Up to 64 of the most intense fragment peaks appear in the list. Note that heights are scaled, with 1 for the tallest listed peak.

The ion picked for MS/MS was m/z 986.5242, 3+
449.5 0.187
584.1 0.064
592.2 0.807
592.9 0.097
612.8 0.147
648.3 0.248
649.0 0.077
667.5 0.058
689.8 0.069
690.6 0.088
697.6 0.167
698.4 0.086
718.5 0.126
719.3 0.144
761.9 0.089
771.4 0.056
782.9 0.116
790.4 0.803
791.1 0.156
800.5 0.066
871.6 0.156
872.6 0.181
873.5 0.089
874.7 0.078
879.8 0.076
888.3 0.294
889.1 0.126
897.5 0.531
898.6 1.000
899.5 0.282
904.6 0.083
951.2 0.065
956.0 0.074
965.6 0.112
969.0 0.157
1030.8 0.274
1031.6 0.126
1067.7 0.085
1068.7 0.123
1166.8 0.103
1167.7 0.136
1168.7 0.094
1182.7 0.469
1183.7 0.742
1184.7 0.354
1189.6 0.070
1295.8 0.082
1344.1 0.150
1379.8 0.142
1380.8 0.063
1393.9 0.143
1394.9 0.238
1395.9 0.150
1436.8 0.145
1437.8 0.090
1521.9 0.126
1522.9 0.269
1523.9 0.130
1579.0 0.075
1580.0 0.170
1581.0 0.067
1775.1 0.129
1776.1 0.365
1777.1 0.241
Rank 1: (tmt)-AVQ(deam)GGGATPVVGAVQGPVPGMPPMTQAPR, 80%
Measured neutral mass: 2956.551 Da
Explained peaks: 800.5 is y7 | 897.5 is y8 | 449.5 is y8 2+ | 1182.7 is y11 | 592.2 is y11 2+ | 718.5 is y14 2+ | 771.4 is b7 | 872.6 is b8 | 1068.7 is b10 | 1167.7 is b11 | 1295.8 is b13 | 1394.9 is b14 | 1522.9 is b15 | 761.9 is b15 2+ | 1580.0 is b16 | 790.4 is b16 2+ | 1776.1 is b18 | 965.6 is b20 2+ | 1344.1 is b27 2+ | 1067.7 is y10-H2O | 879.8 is b18-H2O 2+ | 873.5 is b8 13C | 1168.7 is b11 13C | 1395.9 is b14 13C | 1523.9 is b15 13C | 1581.0 is b16 13C | 1777.1 is b18 13C

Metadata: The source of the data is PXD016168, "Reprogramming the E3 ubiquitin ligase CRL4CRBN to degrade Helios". The sample is from Homo sapiens. Recorded for this sample: run type: fraction series; strain: Jurkat; material: cells; health: T-cell acute lymphoblastic leukemia cell line; time: 4 hours; tmt channels: vehicle (DMSO) x3, ALV1 1 µM, ALV2 1 µM; fraction: 20. The peptides come from proteins digested with trypsin. For these measurements the instrument was Orbitrap Fusion Lumos and fragmentation was done by CID. Low-resolution MS/MS; allow 0.5 m/z on fragment masses.